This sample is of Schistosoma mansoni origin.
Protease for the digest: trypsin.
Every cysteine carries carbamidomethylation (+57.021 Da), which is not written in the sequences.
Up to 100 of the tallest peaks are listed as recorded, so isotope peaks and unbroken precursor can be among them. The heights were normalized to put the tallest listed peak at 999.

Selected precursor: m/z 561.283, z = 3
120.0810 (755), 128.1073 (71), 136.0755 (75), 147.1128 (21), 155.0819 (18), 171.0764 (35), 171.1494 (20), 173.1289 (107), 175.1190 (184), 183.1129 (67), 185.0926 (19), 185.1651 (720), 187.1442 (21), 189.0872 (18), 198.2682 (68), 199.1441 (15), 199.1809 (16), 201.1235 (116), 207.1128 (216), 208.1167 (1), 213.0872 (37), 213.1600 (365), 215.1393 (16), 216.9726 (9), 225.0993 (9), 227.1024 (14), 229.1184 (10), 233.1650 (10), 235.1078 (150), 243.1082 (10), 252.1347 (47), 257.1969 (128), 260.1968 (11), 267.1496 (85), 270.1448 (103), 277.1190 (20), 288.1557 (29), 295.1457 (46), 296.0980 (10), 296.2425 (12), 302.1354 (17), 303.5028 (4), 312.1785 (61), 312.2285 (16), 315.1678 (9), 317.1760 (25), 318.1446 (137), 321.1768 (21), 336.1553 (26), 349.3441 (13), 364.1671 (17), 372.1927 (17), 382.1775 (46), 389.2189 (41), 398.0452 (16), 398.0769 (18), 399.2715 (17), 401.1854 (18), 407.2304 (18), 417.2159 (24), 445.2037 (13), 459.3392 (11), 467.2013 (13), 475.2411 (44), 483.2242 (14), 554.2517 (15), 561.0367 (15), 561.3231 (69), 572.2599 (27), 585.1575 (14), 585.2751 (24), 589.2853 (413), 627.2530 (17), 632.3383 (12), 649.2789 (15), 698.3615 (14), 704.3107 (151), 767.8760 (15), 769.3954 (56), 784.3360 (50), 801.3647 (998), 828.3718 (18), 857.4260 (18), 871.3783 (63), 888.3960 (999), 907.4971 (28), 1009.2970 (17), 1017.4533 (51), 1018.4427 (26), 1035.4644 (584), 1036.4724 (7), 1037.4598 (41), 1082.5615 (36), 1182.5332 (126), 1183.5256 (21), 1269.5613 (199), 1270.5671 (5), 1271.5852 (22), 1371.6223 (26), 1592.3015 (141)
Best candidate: LVVTSFFSPDNYHR
Certainty: high, 99%
Modifications: none
Formula: C78H112N20O22
Theoretical neutral mass: 1680.8260 Da
Cleavages seen: 12 of 13
Organism: Schistosoma mansoni
Measured neutral mass: 1680.827 Da
Order not shown by the fragments: L1-V2
Peak labels: 120.0810 (imm. F), 136.0755 (imm. Y), 171.0764 (internal TS-H2O), 171.1494 (internal VV-CO), 173.1289 (internal VT-CO), 175.1190 (y1), 183.1129 (internal VT-H2O), 185.0926 (internal SP), 185.1651 (a2), 189.0872 (internal TS), 199.1441 (internal VV), 201.1235 (internal VT), 207.1128 (internal SF-CO), 208.1167 (internal SF-CO isotope), 213.0872 (internal PD), 213.1600 (b2), 235.1078 (internal SF), 270.1448 (internal VTS-H2O), 288.1557 (internal VTS), 295.1457 (y4²⁺), 312.1785 (y2), 312.2285 (b3), 318.1446 (internal TSF-H2O), 336.1553 (internal TSF), 364.1671 (internal SFF-H2O), 382.1775 (internal SFF), 401.1854 (y6²⁺), 475.2411 (y3), 483.2242 (internal TSFF), 572.2599 (y4-NH3), 589.2853 (y4), 627.2530 (internal PDNYH), 704.3107 (y5), 784.3360 (y6-NH3), 801.3647 (y6), 888.3960 (y7), 1017.4533 (y8-H2O), 1018.4427 (y8-NH3), 1035.4644 (y8), 1036.4724 (y8 isotope), 1182.5332 (y9), 1269.5613 (y10), 1270.5671 (y10 isotope)